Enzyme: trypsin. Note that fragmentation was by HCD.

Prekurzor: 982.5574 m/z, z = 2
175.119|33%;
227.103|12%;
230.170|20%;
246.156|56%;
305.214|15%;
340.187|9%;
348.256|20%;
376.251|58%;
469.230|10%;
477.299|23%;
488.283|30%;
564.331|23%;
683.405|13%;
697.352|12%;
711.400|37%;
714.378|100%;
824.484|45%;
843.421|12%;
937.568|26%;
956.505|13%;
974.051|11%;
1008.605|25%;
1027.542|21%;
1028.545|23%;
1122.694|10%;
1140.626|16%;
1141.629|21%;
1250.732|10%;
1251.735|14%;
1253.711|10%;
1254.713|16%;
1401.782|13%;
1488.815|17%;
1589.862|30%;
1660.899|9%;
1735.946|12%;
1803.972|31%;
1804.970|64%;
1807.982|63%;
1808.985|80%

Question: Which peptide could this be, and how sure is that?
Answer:
  [+304.2071]-ATSFLLALEPELEAR - confident, 99%

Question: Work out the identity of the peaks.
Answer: y1 = 175.12 | EP internal = 227.10 | y2 = 246.16 | whole tag = 305.21 | LEP internal = 340.19 | a1 = 348.26 | b1 = 376.25 | LEPE internal = 469.23 | b2 = 477.30 | y4 = 488.28 | b3 = 564.33 | a4 = 683.41 | y6-NH3 = 697.35 | b4 = 711.40 | y6 = 714.38 | b5 = 824.48 | y7 = 843.42 | b6 = 937.57 | y8 = 956.51 | b7 = 1008.61 | y9 = 1027.54 | y9 isotope = 1028.55 | y10 = 1140.63 | y10 isotope = 1141.63 | b9 = 1250.73 | b9 isotope = 1251.74 | y11 = 1253.71

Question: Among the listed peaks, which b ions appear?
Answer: b1, b2, b3, b4, b5, b6, b7 and b9.

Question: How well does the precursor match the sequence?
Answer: The calculated m/z is 982.5548, so the error is +2.6 ppm.

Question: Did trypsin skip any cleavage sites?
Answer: Zero.